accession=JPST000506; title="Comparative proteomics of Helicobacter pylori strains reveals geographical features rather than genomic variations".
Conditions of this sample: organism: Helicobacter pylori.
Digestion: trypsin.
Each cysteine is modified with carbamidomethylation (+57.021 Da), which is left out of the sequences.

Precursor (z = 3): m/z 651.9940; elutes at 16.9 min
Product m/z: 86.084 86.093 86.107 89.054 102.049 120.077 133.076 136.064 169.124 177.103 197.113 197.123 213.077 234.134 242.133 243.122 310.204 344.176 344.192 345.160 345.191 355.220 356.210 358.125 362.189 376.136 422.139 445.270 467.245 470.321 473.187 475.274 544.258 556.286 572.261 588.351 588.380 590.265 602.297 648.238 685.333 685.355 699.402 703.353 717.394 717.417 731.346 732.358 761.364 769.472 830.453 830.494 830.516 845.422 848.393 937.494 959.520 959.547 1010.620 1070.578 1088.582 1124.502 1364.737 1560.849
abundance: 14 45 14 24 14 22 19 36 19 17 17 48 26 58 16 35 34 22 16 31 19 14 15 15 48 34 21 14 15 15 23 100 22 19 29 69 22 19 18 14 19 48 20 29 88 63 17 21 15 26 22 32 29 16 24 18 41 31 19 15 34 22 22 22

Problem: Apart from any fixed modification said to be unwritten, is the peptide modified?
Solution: None.

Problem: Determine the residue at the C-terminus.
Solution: K, that is, lysine.

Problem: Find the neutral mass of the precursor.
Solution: Using (m/z − 1.00728) × 3, the mass is 1952.960 Da.

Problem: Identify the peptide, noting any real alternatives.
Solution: ETYPVLYEELEILQSK (very likely, 95%)

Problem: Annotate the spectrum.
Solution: 344.192 y3-H2O, 376.136 b3-H2O, 473.187 b4-H2O, 475.274 y4, 572.261 b5-H2O, 588.380 y5, 590.265 b5, 685.355 b6-H2O, 699.402 y6-H2O, 703.353 b6, 717.417 y6, 830.494 y7, 848.393 b7-H2O, 959.547 y8, 1070.578 y9-H2O, 1088.582 y9, 1124.502 b9, 1364.737 y11, 1560.849 y13

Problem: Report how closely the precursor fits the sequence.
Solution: The m/z should be 652.0067 in theory, so the error is -19.5 ppm.